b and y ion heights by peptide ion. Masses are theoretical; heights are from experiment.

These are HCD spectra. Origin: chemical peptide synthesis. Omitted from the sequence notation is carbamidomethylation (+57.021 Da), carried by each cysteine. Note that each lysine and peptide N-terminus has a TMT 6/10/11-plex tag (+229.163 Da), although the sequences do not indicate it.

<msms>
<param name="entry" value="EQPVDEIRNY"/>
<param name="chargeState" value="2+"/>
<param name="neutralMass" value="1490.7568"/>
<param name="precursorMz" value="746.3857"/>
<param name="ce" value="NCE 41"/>
<mz>182.081 296.124 359.213 452.225 487.271 565.309 584.324 598.827 655.849 683.393 694.352 798.419 809.379 908.447 927.462 1005.500 1040.546 1133.559</mz>
<rel>0.10 0.06 0.81 0.15 1.00 0.53 0.12 0.05 0.03 0.23 0.63 0.87 0.12 0.05 0.55 0.34 0.07 0.11</rel>
<assignment>"y1" "y2" "b1" "y3" "b2" "y4" "b3" "b8^2" "b9^2" "b4" "y5" "b5" "y6" "y7" "b6" "y8" "b7" "y9"</assignment>
</msms>

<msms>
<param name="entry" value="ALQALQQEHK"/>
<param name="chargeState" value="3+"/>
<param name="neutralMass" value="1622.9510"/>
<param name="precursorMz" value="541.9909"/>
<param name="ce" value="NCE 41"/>
<mz>257.171 301.207 321.692 376.276 414.291 513.335 542.350 613.387 642.377 726.471 770.436 854.530 898.494 982.588 1011.578 1111.631</mz>
<rel>0.26 0.18 0.02 0.75 0.34 0.54 1.00 0.97 0.15 0.27 0.09 0.12 0.03 0.03 0.01 0.02</rel>
<assignment>"y2^2" "b1" "y3^2" "y1" "b2" "y2" "b3" "b4" "y3" "b5" "y4" "b6" "y5" "b7" "y6" "b8"</assignment>
</msms>

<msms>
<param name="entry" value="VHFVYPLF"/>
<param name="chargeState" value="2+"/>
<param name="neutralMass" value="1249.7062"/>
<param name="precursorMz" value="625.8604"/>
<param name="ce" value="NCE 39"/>
<mz>166.086 279.170 329.239 356.721 376.223 438.252 466.298 486.779 539.286 613.366 712.434 875.498</mz>
<rel>0.06 0.19 0.26 0.56 0.27 0.16 1.00 0.03 0.05 0.86 0.67 0.28</rel>
<assignment>"y1" "y2" "b1" "b4^2" "y3" "b5^2" "b2" "b6^2" "y4" "b3" "b4" "b5"</assignment>
</msms>